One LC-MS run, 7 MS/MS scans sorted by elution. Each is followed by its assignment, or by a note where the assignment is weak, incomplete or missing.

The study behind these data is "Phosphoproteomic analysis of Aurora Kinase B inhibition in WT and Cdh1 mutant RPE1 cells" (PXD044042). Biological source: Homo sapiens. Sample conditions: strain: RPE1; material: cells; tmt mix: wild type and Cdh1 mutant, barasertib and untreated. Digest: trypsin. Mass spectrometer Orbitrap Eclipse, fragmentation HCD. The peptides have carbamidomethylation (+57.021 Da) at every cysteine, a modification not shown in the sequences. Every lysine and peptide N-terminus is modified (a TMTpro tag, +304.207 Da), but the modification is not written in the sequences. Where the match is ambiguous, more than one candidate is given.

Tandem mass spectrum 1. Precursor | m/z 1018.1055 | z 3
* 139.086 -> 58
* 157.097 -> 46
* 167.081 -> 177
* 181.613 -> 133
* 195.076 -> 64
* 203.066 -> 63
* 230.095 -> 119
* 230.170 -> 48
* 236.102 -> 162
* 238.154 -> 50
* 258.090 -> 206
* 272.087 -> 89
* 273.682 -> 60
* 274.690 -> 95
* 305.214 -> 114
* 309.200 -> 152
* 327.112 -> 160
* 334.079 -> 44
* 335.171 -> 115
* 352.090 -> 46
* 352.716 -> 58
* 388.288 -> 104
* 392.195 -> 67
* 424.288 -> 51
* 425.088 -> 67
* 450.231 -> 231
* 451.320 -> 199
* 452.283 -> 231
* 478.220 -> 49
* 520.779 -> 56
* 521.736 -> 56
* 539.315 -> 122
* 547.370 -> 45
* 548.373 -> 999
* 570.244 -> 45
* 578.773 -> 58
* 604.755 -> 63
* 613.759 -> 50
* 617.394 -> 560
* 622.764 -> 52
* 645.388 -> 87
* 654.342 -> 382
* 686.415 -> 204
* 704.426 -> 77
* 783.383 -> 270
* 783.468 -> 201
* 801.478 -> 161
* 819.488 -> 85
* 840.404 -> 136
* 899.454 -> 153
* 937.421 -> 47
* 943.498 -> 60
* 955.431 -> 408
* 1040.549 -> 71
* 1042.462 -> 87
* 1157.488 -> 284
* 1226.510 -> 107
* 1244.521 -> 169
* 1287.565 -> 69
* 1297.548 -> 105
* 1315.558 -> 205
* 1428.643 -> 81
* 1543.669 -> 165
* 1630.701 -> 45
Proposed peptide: FSDEGDSDSALDSVS(+79.97)PCPSS(+79.97)PK [95%]
Calculated monoisotopic mass: 3051.2955 Da
Share of listed intensity explained: 73%
Bonds covered: 17 of 21
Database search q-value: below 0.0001
Fragment annotation:
- 203.066: int(SD)
- 230.095: int(PC-CO)
- 258.090: int(PC)
- 274.690: y(2) 2+
- 305.214: intact tag
- 309.200: y(3)-H3PO4 2+
- 334.079: int(PSS(+79.97)-H2O)
- 352.090: int(PSS(+79.97))
- 352.716: y(4)-H3PO4 2+
- 424.288: a(1)
- 425.088: int(S(+79.97)PC)
- 450.231: y(5) 2+
- 451.320: y(1)
- 452.283: b(1)
- 521.736: y(6)-NH3 2+
- 539.315: b(2)
- 548.373: y(2)
- 578.773: y(7) 2+
- 617.394: y(3)-H3PO4
- 654.342: b(3)
- 704.426: y(4)-H3PO4
- 783.383: b(4)
- 801.478: y(5)-H3PO4
- 840.404: b(5)
- 899.454: y(5)
- 937.421: b(6)-H2O
- 955.431: b(6)
- 1042.462: b(7)
- 1157.488: b(8)
- 1226.510: b(9)-H2O
- 1244.521: b(9)
- 1287.565: a(10)
- 1297.548: b(10)-H2O
- 1315.558: b(10)
- 1428.643: b(11)
- 1543.669: b(12)
- 1630.701: b(13)

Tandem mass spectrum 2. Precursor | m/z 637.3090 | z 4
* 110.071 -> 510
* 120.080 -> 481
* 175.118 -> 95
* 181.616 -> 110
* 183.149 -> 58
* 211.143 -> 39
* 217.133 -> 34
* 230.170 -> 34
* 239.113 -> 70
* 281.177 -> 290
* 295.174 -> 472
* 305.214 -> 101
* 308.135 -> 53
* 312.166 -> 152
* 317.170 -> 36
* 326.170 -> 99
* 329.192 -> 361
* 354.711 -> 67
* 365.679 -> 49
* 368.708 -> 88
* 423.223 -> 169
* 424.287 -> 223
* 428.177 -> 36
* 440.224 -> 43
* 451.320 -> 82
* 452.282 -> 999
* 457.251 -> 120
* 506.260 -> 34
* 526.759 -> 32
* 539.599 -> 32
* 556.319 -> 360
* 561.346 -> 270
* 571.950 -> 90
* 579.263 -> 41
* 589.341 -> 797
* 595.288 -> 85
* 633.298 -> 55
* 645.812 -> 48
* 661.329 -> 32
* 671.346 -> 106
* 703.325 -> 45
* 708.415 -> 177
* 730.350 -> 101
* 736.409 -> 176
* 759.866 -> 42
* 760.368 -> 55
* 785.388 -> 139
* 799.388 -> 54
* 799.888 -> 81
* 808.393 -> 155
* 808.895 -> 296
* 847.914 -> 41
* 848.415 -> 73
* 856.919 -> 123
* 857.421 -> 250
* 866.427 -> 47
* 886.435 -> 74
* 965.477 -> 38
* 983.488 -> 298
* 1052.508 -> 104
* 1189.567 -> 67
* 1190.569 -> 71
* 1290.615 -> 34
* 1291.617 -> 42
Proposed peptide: FHFPPLDTHS(+79.97)PTNDVQPGR [99%]
Calculated monoisotopic mass: 2545.2076 Da
Share of listed intensity explained: 85%
Bonds covered: 11 of 18
Fragment annotation:
- 110.071: immonium H
- 120.080: immonium F
- 175.118: y(1)
- 183.149: int(PL-CO)
- 211.143: int(PL)
- 239.113: int(TH)
- 295.174: b(2) 2+
- 305.214: intact tag
- 312.166: y(3)-NH3
- 326.170: int(PLD)
- 329.192: y(3)
- 368.708: b(3) 2+
- 423.223: int(PPLD)
- 424.287: a(1)
- 428.177: int(PTND)
- 440.224: y(4)-NH3
- 452.282: b(1)
- 457.251: y(4)
- 526.759: y(10)-H3PO4 2+
- 556.319: y(5)
- 561.346: a(2)
- 589.341: b(2)
- 595.288: y(11)-H3PO4 2+
- 645.812: y(12)-H3PO4 2+
- 661.329: int(PPLDTH)
- 671.346: y(6)
- 703.325: y(13)-H3PO4 2+
- 708.415: a(3)
- 736.409: b(3)
- 759.866: y(14)-H3PO4 2+
- 760.368: y(14)-H3PO4 2+ 13C
- 785.388: y(7)
- 808.393: y(15)-H3PO4 2+
- 808.895: y(15)-H3PO4 2+ 13C
- 856.919: y(16)-H3PO4 2+
- 857.421: y(16)-H3PO4 2+ 13C
- 886.435: y(8)
- 965.477: y(9)-H2O
- 983.488: y(9)
- 1052.508: y(10)-H3PO4
- 1189.567: y(11)-H3PO4
- 1190.569: y(11)-H3PO4 13C
- 1290.615: y(12)-H3PO4
- 1291.617: y(12)-H3PO4 13C

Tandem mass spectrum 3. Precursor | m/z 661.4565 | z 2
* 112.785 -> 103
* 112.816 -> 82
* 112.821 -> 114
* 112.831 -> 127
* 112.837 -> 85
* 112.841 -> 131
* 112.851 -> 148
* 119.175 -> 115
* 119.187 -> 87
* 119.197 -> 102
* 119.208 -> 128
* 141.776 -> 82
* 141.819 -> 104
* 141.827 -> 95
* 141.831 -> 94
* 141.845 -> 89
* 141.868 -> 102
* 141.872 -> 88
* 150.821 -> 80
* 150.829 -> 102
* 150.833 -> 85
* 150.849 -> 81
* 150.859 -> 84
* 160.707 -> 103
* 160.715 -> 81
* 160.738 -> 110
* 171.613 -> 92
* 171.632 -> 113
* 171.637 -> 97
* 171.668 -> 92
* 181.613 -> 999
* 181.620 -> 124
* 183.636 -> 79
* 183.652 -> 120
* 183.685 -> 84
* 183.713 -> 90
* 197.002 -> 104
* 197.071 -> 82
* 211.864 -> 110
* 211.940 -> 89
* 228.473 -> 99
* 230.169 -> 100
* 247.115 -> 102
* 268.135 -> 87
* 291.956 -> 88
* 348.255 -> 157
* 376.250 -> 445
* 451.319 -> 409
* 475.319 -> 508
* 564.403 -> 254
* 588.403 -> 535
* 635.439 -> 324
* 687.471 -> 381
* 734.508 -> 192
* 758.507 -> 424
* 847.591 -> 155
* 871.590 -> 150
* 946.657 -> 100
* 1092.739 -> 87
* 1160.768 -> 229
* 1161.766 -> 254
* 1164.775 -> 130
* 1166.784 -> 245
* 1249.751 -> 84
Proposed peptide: AVLVALK [99%]
Calculated monoisotopic mass: 1320.8990 Da
Share of listed intensity explained: 39%
Bonds covered: 6 of 6
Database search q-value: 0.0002
Fragment annotation:
- 348.255: a(1)
- 376.250: b(1)
- 451.319: y(1)
- 475.319: b(2)
- 564.403: y(2)
- 588.403: b(3)
- 635.439: y(3)
- 687.471: b(4)
- 734.508: y(4)
- 758.507: b(5)
- 847.591: y(5)
- 871.590: b(6)
- 946.657: y(6)

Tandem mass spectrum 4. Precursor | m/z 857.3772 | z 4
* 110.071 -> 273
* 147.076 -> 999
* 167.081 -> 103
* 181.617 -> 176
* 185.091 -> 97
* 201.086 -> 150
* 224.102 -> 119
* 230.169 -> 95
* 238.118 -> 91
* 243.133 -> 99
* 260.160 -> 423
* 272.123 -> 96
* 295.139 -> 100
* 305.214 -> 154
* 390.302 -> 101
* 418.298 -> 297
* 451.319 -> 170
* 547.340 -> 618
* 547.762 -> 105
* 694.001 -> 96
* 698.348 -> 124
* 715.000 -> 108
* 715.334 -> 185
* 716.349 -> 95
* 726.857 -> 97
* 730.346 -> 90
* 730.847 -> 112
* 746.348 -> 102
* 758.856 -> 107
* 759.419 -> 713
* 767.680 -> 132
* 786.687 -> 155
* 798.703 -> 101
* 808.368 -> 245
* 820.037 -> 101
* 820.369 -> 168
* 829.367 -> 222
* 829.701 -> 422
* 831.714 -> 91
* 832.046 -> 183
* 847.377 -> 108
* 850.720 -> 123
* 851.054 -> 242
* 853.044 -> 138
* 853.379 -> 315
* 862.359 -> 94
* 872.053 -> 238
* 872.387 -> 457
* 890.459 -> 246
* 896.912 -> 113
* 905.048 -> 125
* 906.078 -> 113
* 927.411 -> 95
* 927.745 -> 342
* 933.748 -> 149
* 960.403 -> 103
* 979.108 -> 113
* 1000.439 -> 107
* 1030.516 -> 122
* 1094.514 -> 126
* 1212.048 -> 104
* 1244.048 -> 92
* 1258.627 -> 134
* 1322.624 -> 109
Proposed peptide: IEPDMM(+15.99)GVEHGFETAS(+79.97)HEGEAGPSAEALQ [35%] or IEPDMM(+15.99)GVEHGFETASHEGEAGPS(+79.97)AEALQ [35%] or IEPDMM(+15.99)GVEHGFET(+79.97)ASHEGEAGPSAEALQ [15%]
Fragment annotation under the best match:
- 110.071: immonium H
- 147.076: y(1)
- 243.133: y(2)-NH3
- 260.160: y(2)
- 272.123: int(AEA)
- 305.214: intact tag
- 390.302: a(1)
- 418.298: b(1)
- 547.340: b(2)
- 730.346: b(10) 2+
- 730.847: b(10) 2+ 13C
- 758.856: b(11) 2+
- 759.419: b(4)
- 890.459: b(5)
- 896.912: b(13) 2+
- 1030.516: b(7)-CH4SO
- 1094.514: b(7)
- 1258.627: b(9)-CH4SO
- 1322.624: b(9)

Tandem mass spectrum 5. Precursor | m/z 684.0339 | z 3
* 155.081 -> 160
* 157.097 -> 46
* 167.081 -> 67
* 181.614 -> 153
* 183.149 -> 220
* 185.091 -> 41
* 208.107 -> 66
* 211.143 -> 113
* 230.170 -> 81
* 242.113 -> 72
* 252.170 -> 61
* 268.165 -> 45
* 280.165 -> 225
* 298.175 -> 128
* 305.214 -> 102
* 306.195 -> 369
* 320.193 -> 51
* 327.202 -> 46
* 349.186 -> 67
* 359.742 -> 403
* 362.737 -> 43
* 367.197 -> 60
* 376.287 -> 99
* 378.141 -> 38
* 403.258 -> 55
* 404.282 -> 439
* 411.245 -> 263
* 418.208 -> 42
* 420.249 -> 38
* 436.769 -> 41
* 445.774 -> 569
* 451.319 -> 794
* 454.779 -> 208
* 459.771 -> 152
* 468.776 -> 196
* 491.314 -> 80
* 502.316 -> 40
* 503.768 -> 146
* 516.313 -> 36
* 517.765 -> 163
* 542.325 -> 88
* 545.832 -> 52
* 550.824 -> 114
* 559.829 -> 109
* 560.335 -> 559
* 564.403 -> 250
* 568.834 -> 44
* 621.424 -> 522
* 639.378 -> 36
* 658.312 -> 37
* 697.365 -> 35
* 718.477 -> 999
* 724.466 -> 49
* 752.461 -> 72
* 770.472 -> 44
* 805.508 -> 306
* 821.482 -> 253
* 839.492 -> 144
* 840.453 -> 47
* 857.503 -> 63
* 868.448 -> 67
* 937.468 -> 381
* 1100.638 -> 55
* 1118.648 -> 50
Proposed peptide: VSS(+79.97)PLS(+79.97)PLSPGIK [99%]
Calculated monoisotopic mass: 2049.0810 Da
Share of listed intensity explained: 61%
Bonds covered: 9 of 12
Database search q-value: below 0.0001
Fragment annotation:
- 155.081: int(PG)
- 157.097: int(SP-CO)
- 167.081: int(SP-H2O)
- 183.149: int(PL-CO)
- 185.091: int(SP)
- 211.143: int(PL)
- 242.113: int(SPG)
- 268.165: int(PGI)
- 280.165: int(PLS-H2O)
- 298.175: int(PLS)
- 305.214: intact tag
- 359.742: y(4) 2+
- 376.287: a(1)
- 378.141: int(S(+79.97)PL)
- 403.258: y(5) 2+
- 404.282: b(1)
- 451.319: y(1)
- 491.314: b(2)
- 560.335: b(3)-H3PO4
- 564.403: y(2)
- 621.424: y(3)
- 658.312: b(3)
- 718.477: y(4)
- 770.472: b(5)-H3PO4
- 805.508: y(5)
- 840.453: a(5)
- 868.448: b(5)
- 937.468: b(6)-H3PO4

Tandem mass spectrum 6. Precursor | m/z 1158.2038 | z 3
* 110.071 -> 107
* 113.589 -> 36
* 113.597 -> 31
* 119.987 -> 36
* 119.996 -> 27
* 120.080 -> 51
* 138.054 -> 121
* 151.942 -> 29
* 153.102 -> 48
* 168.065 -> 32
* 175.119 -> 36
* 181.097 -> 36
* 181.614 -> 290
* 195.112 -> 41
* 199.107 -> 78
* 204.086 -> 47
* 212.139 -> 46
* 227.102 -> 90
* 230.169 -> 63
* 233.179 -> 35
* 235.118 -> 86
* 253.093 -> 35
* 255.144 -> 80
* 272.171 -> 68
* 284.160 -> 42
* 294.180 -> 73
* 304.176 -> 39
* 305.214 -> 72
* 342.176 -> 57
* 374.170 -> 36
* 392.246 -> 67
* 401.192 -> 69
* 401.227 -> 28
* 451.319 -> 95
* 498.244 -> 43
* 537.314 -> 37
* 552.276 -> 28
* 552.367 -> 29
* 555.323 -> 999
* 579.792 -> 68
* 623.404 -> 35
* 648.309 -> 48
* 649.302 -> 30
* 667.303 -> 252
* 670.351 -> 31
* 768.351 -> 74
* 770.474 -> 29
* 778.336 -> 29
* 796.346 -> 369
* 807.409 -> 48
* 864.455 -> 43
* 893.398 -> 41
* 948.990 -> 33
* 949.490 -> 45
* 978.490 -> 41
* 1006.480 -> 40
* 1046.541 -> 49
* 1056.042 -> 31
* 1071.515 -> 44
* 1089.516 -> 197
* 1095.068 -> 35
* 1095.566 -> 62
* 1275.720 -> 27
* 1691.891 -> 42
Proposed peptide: SCDEPLT(+79.97)PPPHS(+79.97)PTSMLQLIHDPVSPR [55%] or SCDEPLT(+79.97)PPPHSPTS(+79.97)MLQLIHDPVSPR [25%] or SCDEPLT(+79.97)PPPHSPT(+79.97)SMLQLIHDPVSPR [15%]
Fragment annotation under the best match:
- 110.071: immonium H
- 175.119: y(1)
- 181.097: int(PT-H2O)
- 195.112: int(PP)
- 199.107: int(PT)
- 227.102: int(EP)
- 235.118: int(PH)
- 253.093: int(HD)
- 255.144: y(2)-NH3
- 272.171: y(2)
- 284.160: int(PVS)
- 305.214: intact tag
- 342.176: y(3)-NH3
- 392.246: b(1)
- 537.314: y(5)-H2O
- 552.276: b(2)
- 555.323: y(5)
- 667.303: b(3)
- 670.351: y(6)
- 768.351: a(4)
- 778.336: b(4)-H2O
- 796.346: b(4)
- 807.409: y(7)
- 893.398: b(5)
- 948.990: y(17)-H3PO4 2+
- 949.490: y(17)-H3PO4 2+ 13C
- 978.490: a(6)
- 1006.480: b(6)
- 1089.516: b(7)-H3PO4

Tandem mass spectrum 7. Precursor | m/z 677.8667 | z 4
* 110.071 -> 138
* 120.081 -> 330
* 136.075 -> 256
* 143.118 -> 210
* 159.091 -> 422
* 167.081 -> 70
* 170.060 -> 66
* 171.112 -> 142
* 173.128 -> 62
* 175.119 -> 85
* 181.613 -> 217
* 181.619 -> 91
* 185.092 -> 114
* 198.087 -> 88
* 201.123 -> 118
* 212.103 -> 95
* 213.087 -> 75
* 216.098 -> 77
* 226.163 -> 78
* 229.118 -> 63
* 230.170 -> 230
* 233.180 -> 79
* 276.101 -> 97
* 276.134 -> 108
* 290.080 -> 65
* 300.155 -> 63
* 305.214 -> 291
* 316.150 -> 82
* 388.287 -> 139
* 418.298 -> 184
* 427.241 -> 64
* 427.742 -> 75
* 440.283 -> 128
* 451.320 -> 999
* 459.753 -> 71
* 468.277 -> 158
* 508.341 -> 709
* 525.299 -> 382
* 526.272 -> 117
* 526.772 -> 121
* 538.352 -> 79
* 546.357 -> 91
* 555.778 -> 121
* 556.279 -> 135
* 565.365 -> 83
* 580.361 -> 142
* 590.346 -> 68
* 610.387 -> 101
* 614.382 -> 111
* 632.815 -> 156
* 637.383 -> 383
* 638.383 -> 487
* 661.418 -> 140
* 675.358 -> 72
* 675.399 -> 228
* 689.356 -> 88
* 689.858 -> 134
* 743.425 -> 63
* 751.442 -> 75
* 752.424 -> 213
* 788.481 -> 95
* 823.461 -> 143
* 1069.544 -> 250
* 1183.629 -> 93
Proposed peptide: YGINTTDIFQTVDLWEGK [99%]
Calculated monoisotopic mass: 2707.4354 Da
Share of listed intensity explained: 60%
Bonds covered: 9 of 17
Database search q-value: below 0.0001
Fragment annotation:
- 120.081: immonium F
- 136.075: immonium Y
- 143.118: int(GI-CO)
- 159.091: immonium W
- 171.112: int(GI)
- 173.128: int(TV-CO)
- 198.087: int(NT-H2O)
- 201.123: int(TV)
- 216.098: int(NT)
- 226.163: y(1) 2+
- 229.118: int(DI)
- 276.134: int(FQ)
- 305.214: intact tag
- 316.150: int(TVD)
- 440.283: a(1)
- 451.320: y(1)
- 468.277: b(1)
- 508.341: y(2)
- 525.299: b(2)
- 610.387: a(3)
- 637.383: y(3)
- 638.383: b(3)
- 752.424: b(4)
- 823.461: y(4)
- 1069.544: b(7)